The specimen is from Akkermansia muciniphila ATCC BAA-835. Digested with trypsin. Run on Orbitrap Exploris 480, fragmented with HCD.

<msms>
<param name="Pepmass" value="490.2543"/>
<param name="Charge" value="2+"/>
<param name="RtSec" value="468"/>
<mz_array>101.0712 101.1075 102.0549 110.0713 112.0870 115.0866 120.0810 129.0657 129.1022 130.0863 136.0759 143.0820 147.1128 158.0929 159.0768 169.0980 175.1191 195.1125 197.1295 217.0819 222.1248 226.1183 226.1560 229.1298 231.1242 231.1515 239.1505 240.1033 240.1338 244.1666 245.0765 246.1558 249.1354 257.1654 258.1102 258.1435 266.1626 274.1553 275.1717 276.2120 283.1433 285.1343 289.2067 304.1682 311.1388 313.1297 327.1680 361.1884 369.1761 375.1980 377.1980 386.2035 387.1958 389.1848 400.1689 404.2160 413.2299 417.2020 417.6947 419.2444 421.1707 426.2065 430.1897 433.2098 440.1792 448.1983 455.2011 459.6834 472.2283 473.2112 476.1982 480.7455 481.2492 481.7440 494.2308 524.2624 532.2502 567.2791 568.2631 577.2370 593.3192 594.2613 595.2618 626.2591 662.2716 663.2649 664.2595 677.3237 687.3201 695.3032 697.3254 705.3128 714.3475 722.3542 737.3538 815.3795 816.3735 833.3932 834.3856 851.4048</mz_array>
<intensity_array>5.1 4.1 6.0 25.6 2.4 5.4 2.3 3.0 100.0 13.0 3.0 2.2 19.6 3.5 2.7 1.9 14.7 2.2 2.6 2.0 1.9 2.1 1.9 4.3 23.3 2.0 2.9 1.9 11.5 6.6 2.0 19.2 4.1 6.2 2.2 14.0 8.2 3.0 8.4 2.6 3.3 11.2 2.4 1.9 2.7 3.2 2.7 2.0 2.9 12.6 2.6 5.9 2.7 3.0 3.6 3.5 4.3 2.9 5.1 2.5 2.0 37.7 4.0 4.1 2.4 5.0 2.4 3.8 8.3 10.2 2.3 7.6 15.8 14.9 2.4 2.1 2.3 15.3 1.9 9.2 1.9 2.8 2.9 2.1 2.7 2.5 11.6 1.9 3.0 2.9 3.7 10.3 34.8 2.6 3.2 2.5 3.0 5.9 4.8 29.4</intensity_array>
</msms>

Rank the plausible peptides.
KHFYEQK
Probability: 99%

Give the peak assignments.
imm Q = 101.0712; a1 = 101.1075; imm E = 102.0549; imm H = 110.0713; imm F = 120.0810; y1-H2O = 129.1022; y1-NH3 = 130.0863; imm Y = 136.0759; y1 = 147.1128; b2-NH3 = 249.1354; internal EQ = 258.1102; y2-NH3 = 258.1435; b2 = 266.1626; y2 = 275.1717; internal FY-CO = 283.1433; internal HF = 285.1343; internal FY = 311.1388; y3-H2O = 386.2035; y3 = 404.2160; b3 = 413.2299; b6 2+ = 417.2020; y6-NH3 2+ = 417.6947; internal YEQ = 421.1707; y6 2+ = 426.2065; internal FYE = 440.1792; internal HFY = 448.1983; precursor-H2O 2+ = 481.2492; precursor-NH3 2+ = 481.7440; y4 = 567.2791; internal HFYE = 577.2370; b5-H2O = 687.3201; y5-NH3 = 697.3254; y5 = 714.3475; b6-H2O = 815.3795; b6-NH3 = 816.3735; b6 = 833.3932; y6-NH3 = 834.3856; y6 = 851.4048